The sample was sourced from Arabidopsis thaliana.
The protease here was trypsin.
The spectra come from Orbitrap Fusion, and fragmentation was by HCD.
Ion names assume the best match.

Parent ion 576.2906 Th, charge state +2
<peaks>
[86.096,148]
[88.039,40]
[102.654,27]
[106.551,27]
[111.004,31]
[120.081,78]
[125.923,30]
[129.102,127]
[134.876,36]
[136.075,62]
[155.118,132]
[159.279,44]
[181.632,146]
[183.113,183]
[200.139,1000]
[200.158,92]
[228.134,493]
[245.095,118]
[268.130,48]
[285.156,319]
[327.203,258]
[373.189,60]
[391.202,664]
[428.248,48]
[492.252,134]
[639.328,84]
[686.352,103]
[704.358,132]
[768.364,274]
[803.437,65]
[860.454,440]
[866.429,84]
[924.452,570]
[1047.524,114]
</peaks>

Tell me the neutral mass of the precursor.
Mass (neutral) 1150.567 Da, computed as (m/z − 1.00728) × 2.

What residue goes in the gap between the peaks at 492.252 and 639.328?
The residue mass of phenylalanine (F) is 147.068, which matches the gap of 147.076.

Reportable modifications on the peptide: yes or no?
Yes, oxidation on M9.

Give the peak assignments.
200.14: a2+ | 391.20: y3+ | 924.45: y8+ | 228.13: b2+ | 860.45: y8-CH4SO+ | 285.16: b3+ | 768.36: y6+ | 327.20: y3-CH4SO+ | 86.10: imm. L/I | 492.25: y4+ | 129.10: y1-H2O+ | 245.10: int PM[+15.9949] | 639.33: y5+ | 120.08: imm. F | 803.44: y7-CH4SO+ | 373.19: y3-H2O+ | 268.13: b3-NH3+

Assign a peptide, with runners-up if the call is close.
NLGVEFTPM[+15.9949]K
Probability: 99%
Other candidates: none in contention